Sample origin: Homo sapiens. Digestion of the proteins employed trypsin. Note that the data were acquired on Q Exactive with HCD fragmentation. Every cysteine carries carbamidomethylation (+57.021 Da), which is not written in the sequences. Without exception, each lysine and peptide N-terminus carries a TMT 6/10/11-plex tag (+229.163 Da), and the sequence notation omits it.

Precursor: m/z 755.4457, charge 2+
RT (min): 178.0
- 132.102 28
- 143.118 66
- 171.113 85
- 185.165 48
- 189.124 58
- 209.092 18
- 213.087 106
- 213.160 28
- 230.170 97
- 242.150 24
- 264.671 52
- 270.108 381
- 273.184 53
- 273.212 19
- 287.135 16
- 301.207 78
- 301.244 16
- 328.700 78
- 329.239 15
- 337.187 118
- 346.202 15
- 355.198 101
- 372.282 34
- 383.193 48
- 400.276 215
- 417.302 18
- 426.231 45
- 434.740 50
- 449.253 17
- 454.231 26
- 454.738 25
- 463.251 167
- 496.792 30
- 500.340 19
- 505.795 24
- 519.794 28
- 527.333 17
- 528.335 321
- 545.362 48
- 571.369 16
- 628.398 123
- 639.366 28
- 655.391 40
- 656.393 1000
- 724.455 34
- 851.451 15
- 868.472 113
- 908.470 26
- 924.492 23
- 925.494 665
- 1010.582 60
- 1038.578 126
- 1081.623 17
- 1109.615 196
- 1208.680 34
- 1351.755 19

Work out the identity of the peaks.
132.102 is y1 | 189.124 is y2 | 301.207 is b1 | 400.276 is b2 | 528.335 is b3 | 656.393 is b4 | 868.472 is b6 | 925.494 is b7 | 1038.578 is b8 | 1109.615 is b9 | 1208.680 is b10 | 171.113 is y2-H2O | 639.366 is b4-NH3 | 851.451 is b6-NH3 | 908.470 is b7-NH3 | 273.212 is a1 | 372.282 is a2 | 500.340 is a3 | 628.398 is a4 | 1010.582 is a8 | 1081.623 is a9 | 185.165 is VL-CO internal | 213.087 is PD internal | 213.160 is VL internal | 242.150 is GLA internal | 270.108 is PDG internal | 383.193 is PDGL internal | 454.231 is PDGLA internal | 230.170 is tag ion

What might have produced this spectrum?
AVQQPDGLAVLGI (confidence 0.99)

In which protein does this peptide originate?
Carbonic anhydrase 2 (CA2, P00918), residues 133 to 145.

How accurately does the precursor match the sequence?
Theoretical m/z = 755.4455, thus error = +0.2 ppm.

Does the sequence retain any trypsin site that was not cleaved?
No site was missed.

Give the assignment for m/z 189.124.
It is y2 at m/z 189.124: the last 2 residues (GI), charge 1+.